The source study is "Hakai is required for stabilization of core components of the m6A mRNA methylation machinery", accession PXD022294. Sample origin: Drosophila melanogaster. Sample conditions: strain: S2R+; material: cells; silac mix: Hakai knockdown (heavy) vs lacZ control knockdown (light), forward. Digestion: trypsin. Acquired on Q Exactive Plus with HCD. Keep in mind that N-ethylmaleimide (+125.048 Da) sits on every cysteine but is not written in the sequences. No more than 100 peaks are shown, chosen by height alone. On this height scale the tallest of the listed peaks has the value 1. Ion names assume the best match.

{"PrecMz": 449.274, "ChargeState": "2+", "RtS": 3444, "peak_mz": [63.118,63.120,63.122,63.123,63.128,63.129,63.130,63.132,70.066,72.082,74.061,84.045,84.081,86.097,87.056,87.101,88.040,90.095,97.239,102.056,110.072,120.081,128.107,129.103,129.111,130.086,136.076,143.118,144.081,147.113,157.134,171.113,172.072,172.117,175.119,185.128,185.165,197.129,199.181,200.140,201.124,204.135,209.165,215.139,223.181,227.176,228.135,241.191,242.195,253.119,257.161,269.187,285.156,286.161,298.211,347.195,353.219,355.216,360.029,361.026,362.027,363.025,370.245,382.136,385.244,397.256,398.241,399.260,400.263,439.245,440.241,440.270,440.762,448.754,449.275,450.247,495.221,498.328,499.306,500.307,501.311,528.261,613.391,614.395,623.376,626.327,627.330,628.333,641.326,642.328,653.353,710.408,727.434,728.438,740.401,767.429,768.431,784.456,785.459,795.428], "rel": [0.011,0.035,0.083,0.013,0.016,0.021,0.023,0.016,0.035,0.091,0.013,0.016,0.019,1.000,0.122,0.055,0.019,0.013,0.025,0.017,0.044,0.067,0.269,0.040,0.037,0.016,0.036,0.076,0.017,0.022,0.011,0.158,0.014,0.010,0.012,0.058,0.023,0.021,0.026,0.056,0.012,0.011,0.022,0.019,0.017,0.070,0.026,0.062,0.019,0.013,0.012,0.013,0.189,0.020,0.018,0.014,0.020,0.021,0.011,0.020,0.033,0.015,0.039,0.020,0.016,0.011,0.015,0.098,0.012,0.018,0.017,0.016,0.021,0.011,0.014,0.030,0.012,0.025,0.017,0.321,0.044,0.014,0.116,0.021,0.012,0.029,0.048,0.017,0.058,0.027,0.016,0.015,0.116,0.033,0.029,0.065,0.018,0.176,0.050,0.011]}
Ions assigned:
- 185.128: y_1+ +R[+10.0083]
- 298.211: y_2+ +L
- 399.260: y_3+ +T
- 500.307: y_4+ +T
- 613.391: y_5+ +L
- 727.434: y_6+ +N
- 784.456: y_7+ +G
- 171.113: b_2+ +LG
- 285.156: b_3+ +N
- 398.241: b_4+ +L
- 710.408: y_6-NH3+
- 355.216: y_6-H2O++
- 767.429: y_7-NH3+
- 143.118: a_2+
- 257.161: a_3+
- 370.245: a_4+
- 440.270: precursor-H2O++
- 440.762: precursor-NH3++
- 449.275: precursor++
- 172.072: int(GN)
- 197.129: int(LT-H2O)
- 200.140: int(NL-CO)
- 215.139: int(LT)
- 228.135: int(NL)
- 74.061: immonium T
- 86.097: immonium L/I
- 87.056: immonium N
- 87.101: immonium L/I isotope
- 172.117: b_2+ isotope
- 286.161: b_3+ isotope
- 400.263: y_3+ isotope
- 501.311: y_4+ isotope
- 614.395: y_5+ isotope
- 728.438: y_6+ isotope
- 768.431: y_7-NH3+ isotope
- 785.459: y_7+ isotope
Best candidate: LGNLTTLR[+10.0083]
Estimated confidence: 99%
Not ruled out: none
Formula: C32[13C]6H70N8[15N]4O12 | Intensity explained: 62% | Bonds covered: 7 of 7 | Protein: Tubulin-specific chaperone E (Tbce, A1Z6J5) | Species: Drosophila melanogaster | Measured neutral mass: 896.533 Da | Order not shown by the fragments: none